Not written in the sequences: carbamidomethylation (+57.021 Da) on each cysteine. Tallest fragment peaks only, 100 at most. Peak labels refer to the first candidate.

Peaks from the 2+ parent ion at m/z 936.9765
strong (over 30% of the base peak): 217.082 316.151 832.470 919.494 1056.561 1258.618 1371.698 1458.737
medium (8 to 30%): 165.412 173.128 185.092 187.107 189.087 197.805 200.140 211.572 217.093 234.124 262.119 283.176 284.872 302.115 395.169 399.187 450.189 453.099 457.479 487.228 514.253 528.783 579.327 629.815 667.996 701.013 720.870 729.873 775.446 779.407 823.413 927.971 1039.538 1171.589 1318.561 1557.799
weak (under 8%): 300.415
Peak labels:
* 579.327 = y5
* 775.446 = y7 +PV
* 832.470 = y8 +G
* 919.494 = y9 +S
* 1056.561 = y10 +H
* 528.783 = y10²⁺
* 1171.589 = y11 +D
* 1258.618 = y12 +S
* 629.815 = y12²⁺
* 1371.698 = y13 +L
* 1458.737 = y14 +S
* 729.873 = y14²⁺
* 1557.799 = y15 +V
* 779.407 = y15²⁺
* 217.082 = b2 +SE
* 316.151 = b3 +V
* 1039.538 = y10-NH3
* 720.870 = y14-H2O²⁺
* 189.087 = a2
* 927.971 = prec-H2O²⁺
* 187.107 = int. VS
Top candidate: SEVVSLSDHSGPVTGVRF (confident, 99%)
Mods: none
Elemental formula: C81H129N23O28
Monoisotopic mass: 1871.9377 Da
Precursor mass error: +0.4 ppm
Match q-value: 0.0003
Species: Caenorhabditis elegans
Measured neutral mass: 1871.938 Da
Stretches of unproven order: S1-E2, P12-V13, T14-F18

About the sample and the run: Origin (species): Caenorhabditis elegans. Sample details: strain: syp-4::ha(ie29); gfp::cosa-1(meIs8); genotype: HA-tagged SYP-4, GFP-tagged COSA-1; material: meiotic nuclei from germline; time: young adult (48 hours after L1); medium: peptone-enriched nematode growth medium with E. coli OP50; treatment: bait: anti-HA antibody (SYP-4::HA); extract: anti-HA immunoprecipitation, in-gel digestion. Enzymatic digestion was performed using chymotrypsin.